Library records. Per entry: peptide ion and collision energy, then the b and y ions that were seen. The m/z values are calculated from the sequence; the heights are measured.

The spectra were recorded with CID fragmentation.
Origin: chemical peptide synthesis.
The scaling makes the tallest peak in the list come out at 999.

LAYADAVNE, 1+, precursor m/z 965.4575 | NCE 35
419.229 / 30 = b4;
432.209 / 10 = y4;
534.256 / 100 = b5;
547.236 / 40 = y5;
605.293 / 270 = b6;
618.273 / 60 = y6;
704.361 / 999 = b7;
781.336 / 170 = y7;
818.404 / 440 = b8

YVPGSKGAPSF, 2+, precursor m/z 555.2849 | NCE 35
263.139 / 90 = b2;
350.171 / 30 = y3;
424.219 / 999 = y9^2+;
472.745 / 80 = b10^2+;
760.399 / 30 = b8;
847.431 / 300 = y9

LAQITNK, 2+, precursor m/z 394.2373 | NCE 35
147.113 / 210 = y1;
185.128 / 360 = b2;
261.156 / 60 = y2;
302.177 / 200 = y5^2+;
313.187 / 120 = b3;
337.695 / 40 = y6^2+;
362.203 / 170 = y3;
426.271 / 60 = b4;
475.287 / 270 = y4;
527.319 / 160 = b5;
603.346 / 999 = y5;
641.362 / 809 = b6;
674.383 / 160 = y6

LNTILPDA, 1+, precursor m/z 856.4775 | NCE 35
302.135 / 100 = y3;
329.182 / 50 = b3;
415.219 / 180 = y4;
442.266 / 280 = b4;
528.303 / 40 = y5;
555.350 / 999 = b5;
629.350 / 40 = y6;
652.403 / 60 = b6;
743.393 / 50 = y7;
767.430 / 410 = b7

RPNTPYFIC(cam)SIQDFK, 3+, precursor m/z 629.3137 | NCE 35
294.181 / 70 = y2;
365.188 / 10 = b6^2+;
369.195 / 30 = y6^2+;
409.208 / 100 = y3;
438.722 / 190 = b7^2+;
449.210 / 200 = y7^2+;
469.252 / 30 = b4;
495.264 / 490 = b8^2+;
505.752 / 90 = y8^2+;
537.267 / 360 = y4;
566.305 / 190 = b5;
575.279 / 999 = b9^2+;
579.287 / 100 = y9^2+;
618.795 / 140 = b10^2+;
650.351 / 110 = y5;
675.337 / 220 = b11^2+;
709.345 / 20 = y11^2+;
729.368 / 110 = b6;
737.383 / 689 = y6;
739.366 / 260 = b12^2+;
796.880 / 200 = b13^2+;
870.414 / 290 = b14^2+;
876.436 / 260 = b7;
897.413 / 519 = y7;
989.520 / 120 = b8;
1010.498 / 50 = y8;
1157.566 / 20 = y9